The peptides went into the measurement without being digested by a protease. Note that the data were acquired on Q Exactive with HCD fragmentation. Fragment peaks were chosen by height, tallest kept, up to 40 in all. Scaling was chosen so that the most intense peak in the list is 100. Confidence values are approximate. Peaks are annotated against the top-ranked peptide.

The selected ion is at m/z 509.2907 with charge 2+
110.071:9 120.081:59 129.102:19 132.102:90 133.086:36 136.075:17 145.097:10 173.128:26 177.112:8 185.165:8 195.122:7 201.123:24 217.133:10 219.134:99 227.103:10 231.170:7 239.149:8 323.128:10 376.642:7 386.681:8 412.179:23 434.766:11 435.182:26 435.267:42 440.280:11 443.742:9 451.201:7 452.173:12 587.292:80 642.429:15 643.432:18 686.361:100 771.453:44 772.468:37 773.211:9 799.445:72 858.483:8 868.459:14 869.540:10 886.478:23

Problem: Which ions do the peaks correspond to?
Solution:
* 120.08 = imm(F)
* 132.10 = y1
* 201.12 = y2-H2O
* 219.13 = y2
* 443.74 = b8^2
* 587.29 = b5
* 686.36 = b6
* 771.45 = a7
* 799.45 = b7
* 858.48 = a8
* 868.46 = b8-H2O
* 886.48 = b8

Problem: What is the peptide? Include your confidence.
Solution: RPFADVLSL
P(correct): 0.99
Competing matches: none found

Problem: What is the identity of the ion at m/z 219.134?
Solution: The ion observed at m/z 219.134 is y2. It represents the last 2 residues (SL), charge 1+.

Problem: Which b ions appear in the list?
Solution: b5, b6, b7 and b8.

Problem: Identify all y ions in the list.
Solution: y1 and y2.